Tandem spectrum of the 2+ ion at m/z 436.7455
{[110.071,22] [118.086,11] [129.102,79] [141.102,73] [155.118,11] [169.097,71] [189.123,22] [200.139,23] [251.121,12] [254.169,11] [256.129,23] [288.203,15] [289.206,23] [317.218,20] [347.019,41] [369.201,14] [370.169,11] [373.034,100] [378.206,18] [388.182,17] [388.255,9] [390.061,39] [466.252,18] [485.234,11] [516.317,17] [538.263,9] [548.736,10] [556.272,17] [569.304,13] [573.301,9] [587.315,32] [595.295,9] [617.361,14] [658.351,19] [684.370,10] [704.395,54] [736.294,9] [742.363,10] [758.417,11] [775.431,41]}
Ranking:
* PASTGAAKAV (confidence 99%)
Chemical formula: C37H65N11O13 | Error: +0.1 ppm | Matched intensity: 47% | Backbone bonds with an ion: 8 of 9 | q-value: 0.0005 | Neutral mass: 871.476 Da
Fragment matches:
118.086 → y1
141.102 → a2
169.097 → b2
189.123 → y2
200.139 → int. AK
256.129 → b3
317.218 → y3
369.201 → b9-H2O++
378.206 → b9++
388.255 → y4
485.234 → b6
516.317 → y6
538.263 → b7-H2O
556.272 → b7
617.361 → y7
684.370 → b8
704.395 → y8
775.431 → y9

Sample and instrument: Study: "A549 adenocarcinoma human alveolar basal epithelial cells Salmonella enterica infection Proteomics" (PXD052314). Species in the dataset: Escherichia coli and Homo sapiens. No protease was added before measurement. Spectra were acquired by HCD fragmentation; the instrument was Orbitrap Exploris 480.